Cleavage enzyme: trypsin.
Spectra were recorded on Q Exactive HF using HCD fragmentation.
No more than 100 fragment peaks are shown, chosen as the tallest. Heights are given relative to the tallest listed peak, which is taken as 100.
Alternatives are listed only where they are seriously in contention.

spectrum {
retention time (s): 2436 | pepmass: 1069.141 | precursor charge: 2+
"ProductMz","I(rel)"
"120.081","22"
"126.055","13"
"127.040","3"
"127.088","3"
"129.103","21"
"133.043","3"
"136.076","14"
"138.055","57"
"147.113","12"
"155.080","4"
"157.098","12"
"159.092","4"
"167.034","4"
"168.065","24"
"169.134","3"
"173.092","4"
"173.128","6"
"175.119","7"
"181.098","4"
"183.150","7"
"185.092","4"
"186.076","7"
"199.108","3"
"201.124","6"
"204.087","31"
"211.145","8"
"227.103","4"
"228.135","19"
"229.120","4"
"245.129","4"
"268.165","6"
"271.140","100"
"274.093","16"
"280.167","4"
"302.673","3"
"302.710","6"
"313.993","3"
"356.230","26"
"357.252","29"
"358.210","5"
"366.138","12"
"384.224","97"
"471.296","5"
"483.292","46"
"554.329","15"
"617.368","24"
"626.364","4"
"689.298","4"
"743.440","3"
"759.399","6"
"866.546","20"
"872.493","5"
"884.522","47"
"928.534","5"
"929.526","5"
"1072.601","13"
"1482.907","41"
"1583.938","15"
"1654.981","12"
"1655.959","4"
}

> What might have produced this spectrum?
[Carbamyl]-LNLVATPLFLKPGIPYPIK
P(correct): 0.90

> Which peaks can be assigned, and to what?
271.140: b2+, 384.224: b3+, 884.522: y8+, 483.292: b4+, 1482.907: y13+, 357.252: y3+, 356.230: a3+, 617.368: y5+, 120.081: imm. F, 129.103: a1+, 228.135: internal NL, 1583.938: y14+, 554.329: b5+, 136.076: imm. Y, 1654.981: y15+, 157.098: b1+, 147.113: y1+, 211.145: internal PL, 183.150: internal PL-CO, 268.165: internal PGI, 471.296: internal PLFL, 358.210: internal PLF, 155.080: internal PG, 173.092: internal AT, 181.098: internal TP-H2O, 127.088: internal PG-CO, 199.108: internal TP

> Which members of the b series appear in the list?
b1, b2, b3, b4 and b5.

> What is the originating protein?
Complement C5 (C5, P01031), residues 354 to 372.

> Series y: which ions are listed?
y1, y3, y5, y8, y13, y14 and y15.

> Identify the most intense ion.
m/z 271.140, ion b2+, the first 2 residues (LN), charge 1+.